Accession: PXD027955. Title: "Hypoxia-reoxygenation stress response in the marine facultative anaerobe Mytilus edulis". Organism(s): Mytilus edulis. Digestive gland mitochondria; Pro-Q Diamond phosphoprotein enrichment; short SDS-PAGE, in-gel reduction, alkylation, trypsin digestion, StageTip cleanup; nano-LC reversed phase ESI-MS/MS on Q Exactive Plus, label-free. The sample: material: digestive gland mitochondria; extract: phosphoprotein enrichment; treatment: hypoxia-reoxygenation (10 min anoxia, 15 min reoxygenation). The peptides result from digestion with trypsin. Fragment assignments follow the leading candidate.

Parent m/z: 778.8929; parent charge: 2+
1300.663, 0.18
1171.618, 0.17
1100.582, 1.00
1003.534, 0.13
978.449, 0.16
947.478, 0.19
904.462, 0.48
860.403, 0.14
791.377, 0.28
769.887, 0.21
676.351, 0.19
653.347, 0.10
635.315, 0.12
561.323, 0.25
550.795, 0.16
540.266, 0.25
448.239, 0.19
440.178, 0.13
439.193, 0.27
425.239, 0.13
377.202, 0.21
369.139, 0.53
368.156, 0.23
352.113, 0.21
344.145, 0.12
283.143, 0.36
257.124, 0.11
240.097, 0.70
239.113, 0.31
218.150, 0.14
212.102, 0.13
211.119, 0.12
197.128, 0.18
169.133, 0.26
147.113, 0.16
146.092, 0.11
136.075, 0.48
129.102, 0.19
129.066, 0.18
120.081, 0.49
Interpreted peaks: y1-H2O at 129.102 | y1 at 147.113 | int(PV-CO) at 169.133 | int(PV) at 197.128 | b2-H2O at 239.113 | b2-NH3 at 240.097 | b2 at 257.124 | int(IDD) at 344.145 | b3-H2O at 368.156 | b3-NH3 at 369.139 | y3 at 377.202 | int(PVID) at 425.239 | b4-H2O at 439.193 | b4-NH3 at 440.178 | y4 at 448.239 | int(PVIDD) at 540.266 | y10(2+) at 550.795 | y5 at 561.323 | b6-H2O at 635.315 | int(PVIDDL) at 653.347 | y6 at 676.351 | precursor-H2O(2+) at 769.887 | y7 at 791.377 | y8 at 904.462 | b9-H2O at 978.449 | y9 at 1003.534 | y10 at 1100.582 | y11 at 1171.618 | y12 at 1300.663
Peptide candidates:
1. QQEAPVIDDLATEK	0.99
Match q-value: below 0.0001; Protein: SPTA (MEDL_68691, A0A8S3VPY6); Species: Mytilus edulis; Neutral mass: 1555.771 Da; Order not shown by the fragments: T12-E13